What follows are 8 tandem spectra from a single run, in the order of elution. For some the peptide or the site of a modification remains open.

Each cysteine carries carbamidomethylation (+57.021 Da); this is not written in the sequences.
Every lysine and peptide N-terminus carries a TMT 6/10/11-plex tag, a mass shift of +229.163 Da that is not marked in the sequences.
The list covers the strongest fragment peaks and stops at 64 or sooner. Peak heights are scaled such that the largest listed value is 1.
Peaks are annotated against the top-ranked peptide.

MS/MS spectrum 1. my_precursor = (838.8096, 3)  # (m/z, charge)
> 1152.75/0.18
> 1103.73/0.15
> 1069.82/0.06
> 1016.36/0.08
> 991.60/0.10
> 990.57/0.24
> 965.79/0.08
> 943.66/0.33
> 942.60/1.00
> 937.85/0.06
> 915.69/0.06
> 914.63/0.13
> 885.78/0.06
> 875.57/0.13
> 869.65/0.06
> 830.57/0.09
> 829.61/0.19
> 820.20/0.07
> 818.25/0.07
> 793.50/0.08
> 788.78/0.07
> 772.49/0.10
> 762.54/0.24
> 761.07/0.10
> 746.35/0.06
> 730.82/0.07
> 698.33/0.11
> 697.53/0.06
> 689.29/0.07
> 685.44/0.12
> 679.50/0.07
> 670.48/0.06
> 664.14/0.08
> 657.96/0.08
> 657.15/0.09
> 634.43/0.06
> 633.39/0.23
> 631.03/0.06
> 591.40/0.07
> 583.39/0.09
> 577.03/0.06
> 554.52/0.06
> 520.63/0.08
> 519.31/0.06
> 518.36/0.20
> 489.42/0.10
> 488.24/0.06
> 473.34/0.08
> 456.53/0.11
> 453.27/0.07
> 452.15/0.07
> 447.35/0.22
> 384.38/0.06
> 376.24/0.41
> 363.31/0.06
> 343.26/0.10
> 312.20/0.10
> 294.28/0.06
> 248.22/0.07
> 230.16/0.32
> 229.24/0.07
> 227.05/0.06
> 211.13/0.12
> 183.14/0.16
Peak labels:
y1 376.24
y2 447.35
y3 518.36
y4 633.39
y5 762.54
y6 875.57
y7 990.57
y8 1103.73
b1 343.26
b2 456.53
b4 685.44
b5 772.49
b6 829.61
b7 942.60
b9 1152.75
b12-H2O 2+ 697.53
a7 914.63
y3 M+1 519.31
y4 M+1 634.43
b6 M+1 830.57
b7 M+1 943.66
y7 M+1 991.60
Call: ILNN(deam)SGLPITSAIDLEDAAK
Probability: 55%
Other contenders: ILN(deam)NSGLPITSAIDLEDAAK - 40%
The peaks do not settle the modification site.
From protein: Succinate--CoA ligase [GDP-forming] subunit beta, mitochondrial (SUCLG2, Q96I99); Position in protein: 404-423

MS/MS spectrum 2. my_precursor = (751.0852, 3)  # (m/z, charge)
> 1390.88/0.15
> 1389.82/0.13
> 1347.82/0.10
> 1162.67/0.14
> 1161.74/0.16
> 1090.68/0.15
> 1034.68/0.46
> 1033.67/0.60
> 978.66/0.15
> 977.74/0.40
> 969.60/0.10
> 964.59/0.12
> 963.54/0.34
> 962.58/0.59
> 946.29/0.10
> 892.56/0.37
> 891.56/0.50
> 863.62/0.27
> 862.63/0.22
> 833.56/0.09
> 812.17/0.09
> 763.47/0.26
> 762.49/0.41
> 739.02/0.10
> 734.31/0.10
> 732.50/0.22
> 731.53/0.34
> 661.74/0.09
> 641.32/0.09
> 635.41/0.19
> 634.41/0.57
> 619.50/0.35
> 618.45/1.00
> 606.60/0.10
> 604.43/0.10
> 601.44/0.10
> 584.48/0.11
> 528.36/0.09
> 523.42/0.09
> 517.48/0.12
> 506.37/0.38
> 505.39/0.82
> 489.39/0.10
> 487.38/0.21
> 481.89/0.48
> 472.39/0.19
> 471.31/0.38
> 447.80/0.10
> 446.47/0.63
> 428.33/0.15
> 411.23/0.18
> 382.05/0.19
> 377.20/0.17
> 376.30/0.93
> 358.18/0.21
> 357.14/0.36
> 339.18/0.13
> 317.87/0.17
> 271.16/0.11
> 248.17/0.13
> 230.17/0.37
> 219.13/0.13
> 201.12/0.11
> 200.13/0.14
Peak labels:
y1 376.30
y2 505.39
y3 618.45
y4 731.53
y5 862.63
y6 977.74
y6 2+ 489.39
y7 1090.68
b2 471.31
b3 634.41
b3 2+ 317.87
b4 762.49
b5 891.56
b5 2+ 446.47
b6 962.58
b7 1033.67
b7 2+ 517.48
b8 1161.74
b10 1389.82
y2-H2O 487.38
y1 M+1 377.20
y2 M+1 506.37
y3 M+1 619.50
b3 M+1 635.41
b4 M+1 763.47
b5 M+1 892.56
b6 M+1 963.54
y6 M+1 978.66
b7 M+1 1034.68
b8 M+1 1162.67
Call: QLYQEAAQLDMLLEK
Probability: 99%
Mass error: +0.1 ppm; From protein: Flotillin-1 (FLOT1, O75955); Position in protein: 346-360

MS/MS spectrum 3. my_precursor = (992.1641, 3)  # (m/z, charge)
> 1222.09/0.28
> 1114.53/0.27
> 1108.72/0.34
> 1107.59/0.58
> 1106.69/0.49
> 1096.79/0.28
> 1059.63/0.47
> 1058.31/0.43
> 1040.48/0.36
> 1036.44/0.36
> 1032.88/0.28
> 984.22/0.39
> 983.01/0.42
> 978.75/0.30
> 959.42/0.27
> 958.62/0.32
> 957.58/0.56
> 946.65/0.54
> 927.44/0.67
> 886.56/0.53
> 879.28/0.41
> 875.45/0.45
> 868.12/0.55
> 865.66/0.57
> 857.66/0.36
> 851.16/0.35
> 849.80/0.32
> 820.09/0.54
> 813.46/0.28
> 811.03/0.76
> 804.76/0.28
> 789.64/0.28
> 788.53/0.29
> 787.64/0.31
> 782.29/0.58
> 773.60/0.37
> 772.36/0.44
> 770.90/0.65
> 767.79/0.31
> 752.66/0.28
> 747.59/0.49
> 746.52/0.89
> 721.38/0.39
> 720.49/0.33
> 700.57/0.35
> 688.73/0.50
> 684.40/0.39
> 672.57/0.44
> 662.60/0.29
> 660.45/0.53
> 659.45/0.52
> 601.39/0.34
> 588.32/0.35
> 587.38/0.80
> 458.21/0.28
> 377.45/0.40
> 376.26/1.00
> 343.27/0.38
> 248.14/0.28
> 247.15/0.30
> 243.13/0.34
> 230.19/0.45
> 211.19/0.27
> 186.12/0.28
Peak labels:
y1 376.26
y3 659.45
y4 746.52
y5 875.45
y6 946.65
y7 1106.69
b2 458.21
b3 587.38
b4 684.40
b6 886.56
b7 957.58
b3 M+1 588.32
y4 M+1 747.59
b7 M+1 958.62
Call: DLEPSDATYTALFNVCAESPWK selected as M+2
Probability: 95%
Other contenders: DLEPSDATYTALFN(deam)VCAESPWK selected as M+1 - 5%
The extra dalton could be deamidation or an isotope peak.
From protein: Pentatricopeptide repeat-containing protein 1, mitochondrial (PTCD1, O75127); Position in protein: 203-224

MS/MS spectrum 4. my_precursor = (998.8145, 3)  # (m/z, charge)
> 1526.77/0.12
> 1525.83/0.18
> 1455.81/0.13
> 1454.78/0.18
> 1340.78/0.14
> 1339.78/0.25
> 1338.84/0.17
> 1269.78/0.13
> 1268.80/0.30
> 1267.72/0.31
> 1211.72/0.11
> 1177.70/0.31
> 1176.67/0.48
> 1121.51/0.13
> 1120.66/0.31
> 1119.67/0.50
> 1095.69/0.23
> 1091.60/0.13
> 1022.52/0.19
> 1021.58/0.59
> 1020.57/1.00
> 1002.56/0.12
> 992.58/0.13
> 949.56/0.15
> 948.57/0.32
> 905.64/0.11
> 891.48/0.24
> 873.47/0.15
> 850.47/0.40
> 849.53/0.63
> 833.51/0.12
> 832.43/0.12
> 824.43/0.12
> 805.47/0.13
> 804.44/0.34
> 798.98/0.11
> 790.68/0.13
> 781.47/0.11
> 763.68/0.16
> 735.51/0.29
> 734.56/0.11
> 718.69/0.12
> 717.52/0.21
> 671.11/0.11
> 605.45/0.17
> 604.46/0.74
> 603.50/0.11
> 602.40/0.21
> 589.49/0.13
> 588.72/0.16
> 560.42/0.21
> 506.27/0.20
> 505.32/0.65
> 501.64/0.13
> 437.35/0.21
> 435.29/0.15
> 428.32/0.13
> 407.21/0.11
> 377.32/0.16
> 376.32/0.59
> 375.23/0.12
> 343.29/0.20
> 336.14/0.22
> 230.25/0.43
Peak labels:
y1 376.32
y2 505.32
y3 604.46
y4 735.51
y5 849.53
y6 948.57
y7 1095.69
y9 1267.72
y10 1338.84
b1 343.29
b3 602.40
b5 804.44
b6 891.48
b7 1020.57
b8 1119.67
b9 1176.67
b10 1339.78
b11 1454.78
b12 1525.83
b12 2+ 763.68
b6-H2O 873.47
b7-H2O 1002.56
a7 992.58
a8 1091.60
b4 or y4-H2O 717.52
y1 M+1 377.32
y2 M+1 506.27
b3 M+1 603.50
y3 M+1 605.45
b5 M+1 805.47
y5 M+1 850.47
y6 M+1 949.56
b7 M+1 1021.58
b8 M+1 1120.66
b9 M+1 1177.70
y9 M+1 1268.80
b10 M+1 1340.78
b11 M+1 1455.81
b12 M+1 1526.77
Call: IMQS(fo)SSEVGYDAMAGDFVNMVEK
Probability: 55%
Other contenders: IMQSS(fo)SEVGYDAMAGDFVNMVEK - 30%
The peaks do not settle the modification site.
From protein: 60 kDa heat shock protein, mitochondrial (HSPD1, P10809); Position in protein: 494-516

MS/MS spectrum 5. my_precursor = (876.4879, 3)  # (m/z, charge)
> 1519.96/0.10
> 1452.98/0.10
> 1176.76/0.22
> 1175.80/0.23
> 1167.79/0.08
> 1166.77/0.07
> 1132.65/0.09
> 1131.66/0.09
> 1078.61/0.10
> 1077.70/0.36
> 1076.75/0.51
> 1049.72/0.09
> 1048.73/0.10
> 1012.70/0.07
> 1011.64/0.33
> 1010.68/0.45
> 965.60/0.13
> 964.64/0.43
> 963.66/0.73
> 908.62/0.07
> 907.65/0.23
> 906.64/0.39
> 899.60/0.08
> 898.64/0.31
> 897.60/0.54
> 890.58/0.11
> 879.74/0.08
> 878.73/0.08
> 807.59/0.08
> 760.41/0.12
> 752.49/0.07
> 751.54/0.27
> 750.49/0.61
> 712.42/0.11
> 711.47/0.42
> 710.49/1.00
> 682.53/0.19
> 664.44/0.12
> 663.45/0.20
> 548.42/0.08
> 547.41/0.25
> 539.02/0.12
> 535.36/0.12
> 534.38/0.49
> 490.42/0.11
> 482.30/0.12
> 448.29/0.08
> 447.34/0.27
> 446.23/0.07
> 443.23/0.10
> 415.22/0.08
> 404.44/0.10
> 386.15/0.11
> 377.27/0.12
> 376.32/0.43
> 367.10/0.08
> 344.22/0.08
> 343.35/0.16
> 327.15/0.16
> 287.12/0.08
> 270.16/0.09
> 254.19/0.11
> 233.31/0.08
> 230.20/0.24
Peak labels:
y1 376.32
y2 447.34
y3 534.38
y4 663.45
y5 750.49
y6 897.60
y7 1010.68
y9 1166.77
y12 1452.98
b1 343.35
b2 490.42
b3 547.41
b4 710.49
b5 807.59
b5 2+ 404.44
b6 906.64
b7 963.66
b8 1076.75
b8 2+ 539.02
b9 1175.80
b13 2+ 760.41
a4 682.53
a6 878.73
a8 1048.73
y1 M+1 377.27
y2 M+1 448.29
y3 M+1 535.36
b3 M+1 548.42
y4 M+1 664.44
b4 M+1 711.47
y5 M+1 751.54
y6 M+1 898.64
b6 M+1 907.65
b7 M+1 964.64
y7 M+1 1011.64
b8 M+1 1077.70
Call: IFGYPVGIVGNN(deam)GVLFSESAK
Probability: 85%
Other contenders: IFGYPVGIVGN(deam)NGVLFSESAK - 15%
The peaks do not settle the modification site.
Mass error: +0.2 ppm; From protein: Methylcrotonoyl-CoA carboxylase beta chain, mitochondrial (MCCC2, Q9HCC0); Position in protein: 362-382

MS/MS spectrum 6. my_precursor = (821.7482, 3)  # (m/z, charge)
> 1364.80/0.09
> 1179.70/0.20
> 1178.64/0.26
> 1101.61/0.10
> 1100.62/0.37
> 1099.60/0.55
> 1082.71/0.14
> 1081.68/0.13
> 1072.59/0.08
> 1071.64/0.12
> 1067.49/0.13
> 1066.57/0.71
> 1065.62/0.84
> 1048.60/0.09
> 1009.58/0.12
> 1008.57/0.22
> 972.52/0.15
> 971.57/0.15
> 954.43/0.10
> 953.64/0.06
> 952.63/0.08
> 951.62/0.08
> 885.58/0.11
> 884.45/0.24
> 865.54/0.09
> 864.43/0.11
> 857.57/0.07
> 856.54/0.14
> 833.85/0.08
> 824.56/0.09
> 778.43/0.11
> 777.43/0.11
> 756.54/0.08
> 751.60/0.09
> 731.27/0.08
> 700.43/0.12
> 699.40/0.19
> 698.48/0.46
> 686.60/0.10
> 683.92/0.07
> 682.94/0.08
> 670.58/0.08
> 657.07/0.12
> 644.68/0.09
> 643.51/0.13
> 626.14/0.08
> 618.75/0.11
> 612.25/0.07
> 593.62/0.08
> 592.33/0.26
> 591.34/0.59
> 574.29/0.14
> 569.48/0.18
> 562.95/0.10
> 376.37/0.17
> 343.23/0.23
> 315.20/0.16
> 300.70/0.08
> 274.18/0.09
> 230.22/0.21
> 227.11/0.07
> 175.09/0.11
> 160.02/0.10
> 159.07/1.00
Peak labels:
y1 175.09
y2 274.18
y5 591.34
y6 777.43
y7 864.43
y8 951.62
y9 1008.57
y10 1065.62
y11 1178.64
y12 1364.80
y12 2+ 682.94
b1 343.23
b3 569.48
b4 698.48
b5 884.45
b6 971.57
b7 1099.60
b8 2+ 643.51
b7-H2O 1081.68
a5 856.54
a7 1071.64
imm W 159.07
y5 M+1 592.33
b4 M+1 699.40
b5 M+1 885.58
y9 M+1 1009.58
y10 M+1 1066.57
b7 M+1 1100.62
y11 M+1 1179.70
Call: LPEEWSQWLGGSSWPGYVR
Probability: 99%
Mass error: +0.2 ppm; From protein: Heat shock protein beta-1 (HSPB1, P04792); Position in protein: 38-56

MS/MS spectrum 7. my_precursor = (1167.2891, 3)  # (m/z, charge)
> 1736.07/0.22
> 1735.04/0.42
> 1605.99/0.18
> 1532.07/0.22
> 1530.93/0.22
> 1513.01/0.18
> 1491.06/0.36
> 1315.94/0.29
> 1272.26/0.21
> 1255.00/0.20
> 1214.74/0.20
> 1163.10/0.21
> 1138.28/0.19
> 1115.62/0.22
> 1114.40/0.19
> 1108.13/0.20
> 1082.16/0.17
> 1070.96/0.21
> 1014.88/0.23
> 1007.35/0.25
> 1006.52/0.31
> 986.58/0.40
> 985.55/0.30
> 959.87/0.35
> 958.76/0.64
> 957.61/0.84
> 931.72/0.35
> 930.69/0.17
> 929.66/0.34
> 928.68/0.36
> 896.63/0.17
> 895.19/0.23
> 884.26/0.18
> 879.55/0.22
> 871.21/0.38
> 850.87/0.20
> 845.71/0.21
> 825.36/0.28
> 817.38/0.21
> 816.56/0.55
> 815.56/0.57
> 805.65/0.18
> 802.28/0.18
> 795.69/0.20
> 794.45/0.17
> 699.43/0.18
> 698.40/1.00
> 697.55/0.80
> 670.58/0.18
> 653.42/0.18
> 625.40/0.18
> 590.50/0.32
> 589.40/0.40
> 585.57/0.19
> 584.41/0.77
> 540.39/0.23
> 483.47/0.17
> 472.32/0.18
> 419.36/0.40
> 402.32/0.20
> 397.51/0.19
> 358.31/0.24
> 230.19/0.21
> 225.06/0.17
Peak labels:
y3 419.36
y5 589.40
y7 815.56
y8 928.68
y26 3+ 1006.52
b3 483.47
b4 584.41
b5 697.55
b7 957.61
y3-NH3 402.32
y9 or y17 2+ 985.55
b4 M+1 585.57
b7 M+1 958.76
Call: GPVTIPYPLFQSHVEDLYVEGLPEGIPFR selected as M+1
Probability: 30%

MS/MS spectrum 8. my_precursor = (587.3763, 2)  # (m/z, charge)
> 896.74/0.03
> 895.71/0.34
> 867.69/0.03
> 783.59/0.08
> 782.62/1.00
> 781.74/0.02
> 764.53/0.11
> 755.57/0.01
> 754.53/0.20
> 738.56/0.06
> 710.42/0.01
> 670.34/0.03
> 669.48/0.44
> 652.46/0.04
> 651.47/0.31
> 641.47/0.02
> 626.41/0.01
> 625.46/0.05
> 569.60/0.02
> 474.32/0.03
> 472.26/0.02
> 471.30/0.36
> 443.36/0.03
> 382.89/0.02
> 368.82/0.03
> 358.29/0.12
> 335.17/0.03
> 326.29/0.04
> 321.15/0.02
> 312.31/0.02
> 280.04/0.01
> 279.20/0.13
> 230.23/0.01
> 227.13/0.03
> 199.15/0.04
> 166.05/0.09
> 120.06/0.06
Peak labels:
y1 166.05
y2 279.20
b1 358.29
b2 471.30
b4 669.48
b5 782.62
b6 895.71
b4-H2O 651.47
b5-H2O 764.53
a2 443.36
a4 641.47
a5 754.53
a6 867.69
imm F 120.06
b2 M+1 472.26
b4 M+1 670.34
b5 M+1 783.59
b6 M+1 896.74
Call: QLPTLILF
Probability: 99%
Mass error: +0.7 ppm; From protein: Thioredoxin-related transmembrane protein 2 (TMX2, Q9Y320); Position in protein: 216-223

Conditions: Source organism: Homo sapiens. Cleaved with trypsin. Setup: Orbitrap Fusion, HCD. Fragment masses are of low resolution, good to about 0.5 m/z.